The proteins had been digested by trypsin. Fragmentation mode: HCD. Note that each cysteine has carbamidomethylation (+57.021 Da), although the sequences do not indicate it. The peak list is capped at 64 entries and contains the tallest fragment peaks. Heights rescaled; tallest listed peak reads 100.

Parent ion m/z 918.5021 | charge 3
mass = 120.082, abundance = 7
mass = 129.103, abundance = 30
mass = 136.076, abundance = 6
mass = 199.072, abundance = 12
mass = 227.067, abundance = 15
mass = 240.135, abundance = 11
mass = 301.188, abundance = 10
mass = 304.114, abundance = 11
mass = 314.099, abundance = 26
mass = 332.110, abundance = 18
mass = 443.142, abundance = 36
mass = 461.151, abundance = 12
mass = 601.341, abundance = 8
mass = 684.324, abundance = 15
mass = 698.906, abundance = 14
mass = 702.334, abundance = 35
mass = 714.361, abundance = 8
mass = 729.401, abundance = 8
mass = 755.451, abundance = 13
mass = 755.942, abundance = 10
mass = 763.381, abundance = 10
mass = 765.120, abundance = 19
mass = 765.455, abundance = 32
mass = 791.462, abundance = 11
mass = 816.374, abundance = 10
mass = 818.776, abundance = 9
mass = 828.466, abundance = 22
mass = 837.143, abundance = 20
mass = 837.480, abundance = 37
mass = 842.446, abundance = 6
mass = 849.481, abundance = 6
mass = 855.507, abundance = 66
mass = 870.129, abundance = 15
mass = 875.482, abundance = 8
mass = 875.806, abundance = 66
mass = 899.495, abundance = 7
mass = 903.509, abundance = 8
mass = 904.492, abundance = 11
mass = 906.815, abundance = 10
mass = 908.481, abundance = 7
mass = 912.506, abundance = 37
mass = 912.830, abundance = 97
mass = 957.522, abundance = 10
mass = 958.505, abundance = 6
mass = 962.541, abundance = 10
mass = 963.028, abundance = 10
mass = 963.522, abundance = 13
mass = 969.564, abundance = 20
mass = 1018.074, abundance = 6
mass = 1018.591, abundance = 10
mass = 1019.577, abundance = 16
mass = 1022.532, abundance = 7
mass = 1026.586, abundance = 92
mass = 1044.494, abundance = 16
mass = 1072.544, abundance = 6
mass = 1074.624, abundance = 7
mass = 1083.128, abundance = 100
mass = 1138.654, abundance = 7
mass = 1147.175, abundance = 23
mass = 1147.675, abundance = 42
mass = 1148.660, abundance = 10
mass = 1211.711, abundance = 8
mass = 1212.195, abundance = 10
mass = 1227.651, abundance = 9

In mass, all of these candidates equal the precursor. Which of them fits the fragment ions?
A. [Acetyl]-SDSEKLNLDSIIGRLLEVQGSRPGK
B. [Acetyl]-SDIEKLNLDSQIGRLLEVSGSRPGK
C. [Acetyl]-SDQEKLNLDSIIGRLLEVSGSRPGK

The answer is A. Matched b and y ion counts: 20 for A, 2 for B and 3 for C.

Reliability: 0.99
Matched peaks: 301.188 -> y3 +PGK, 601.341 -> y6 +GSR, 729.401 -> y7 +Q, 828.466 -> y8 +V, 957.522 -> y9 +E, 698.906 -> y13^2, 755.451 -> y14^2 +I, 855.507 -> y16^2 +SI, 969.564 -> y18^2 +LD, 1026.586 -> y19^2 +N, 1083.128 -> y20^2 +L, 1147.175 -> y21^2 +K, 1211.711 -> y22^2 +E, 837.143 -> y23^3 +S, 875.482 -> y24^3 +D, 332.110 -> b3 +[Acetyl]-SDS, 461.151 -> b4 +E, 702.334 -> b6 +KL, 816.374 -> b7 +N, 1044.494 -> b9 +LD, 842.446 -> b15^2, 963.522 -> b17^2 +LE, 129.103 -> y1-H2O, 1018.074 -> y19-NH3^2, 1074.624 -> y20-NH3^2, 1138.654 -> y21-NH3^2, 227.067 -> b2-H2O, 314.099 -> b3-H2O, 443.142 -> b4-H2O, 684.324 -> b6-H2O, 304.114 -> a3, 912.506 -> parent-H2O^3, 912.830 -> parent-NH3^3, 837.480 -> y23^3 isotope, 1147.675 -> y21^2 isotope